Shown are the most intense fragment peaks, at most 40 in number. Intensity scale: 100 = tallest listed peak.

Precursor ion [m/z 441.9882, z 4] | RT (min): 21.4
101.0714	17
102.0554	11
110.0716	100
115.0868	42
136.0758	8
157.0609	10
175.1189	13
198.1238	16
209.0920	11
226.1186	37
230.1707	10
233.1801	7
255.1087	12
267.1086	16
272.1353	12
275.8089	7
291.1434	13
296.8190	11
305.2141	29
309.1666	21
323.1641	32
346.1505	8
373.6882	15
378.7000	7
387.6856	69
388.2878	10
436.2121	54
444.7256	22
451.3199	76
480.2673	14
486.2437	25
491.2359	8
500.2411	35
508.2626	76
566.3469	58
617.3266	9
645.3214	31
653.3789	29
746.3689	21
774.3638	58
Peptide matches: {"DRVHHEPQLSDK[TMTpro]": "firm"}
Modified residues: a TMTpro tag on K12 | Calculated monoisotopic mass: 1763.9239 Da | Precursor mass error: -0.1 ppm | Source protein: Calumenin (CALU, O43852) | Protein positions: 26-37 | Protein's organism: Homo sapiens | Measured neutral mass: 1763.924 Da | Order not shown by the fragments: D1-R2, V3-H4
Fragment ions:
Q immonium: 101.0714
E immonium: 102.0554
H immonium: 110.0716
PQ-CO internal: 198.1238
PQ internal: 226.1186
b2-NH3: 255.1087
HE internal: 267.1086
b2: 272.1353
b7^3: 291.1434
whole tag: 305.2141
b5^2: 323.1641
b6^2: 387.6856
b7^2: 436.2121
y1: 451.3199
a4: 480.2673
b4-NH3: 491.2359
b8^2: 500.2411
b4: 508.2626
y2: 566.3469
a5: 617.3266
b5: 645.3214
y3: 653.3789
a6: 746.3689
b6: 774.3638

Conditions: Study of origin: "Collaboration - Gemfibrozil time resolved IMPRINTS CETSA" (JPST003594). Sample organism: Homo sapiens. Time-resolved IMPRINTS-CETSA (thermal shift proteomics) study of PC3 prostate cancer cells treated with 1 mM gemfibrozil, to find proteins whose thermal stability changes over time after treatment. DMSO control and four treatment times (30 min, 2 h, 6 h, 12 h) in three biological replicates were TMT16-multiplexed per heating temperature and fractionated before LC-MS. The sample: strain: PC3; fraction: 17. The proteins underwent trypsin digestion. For these measurements the instrument was Q Exactive and fragmentation was done by HCD.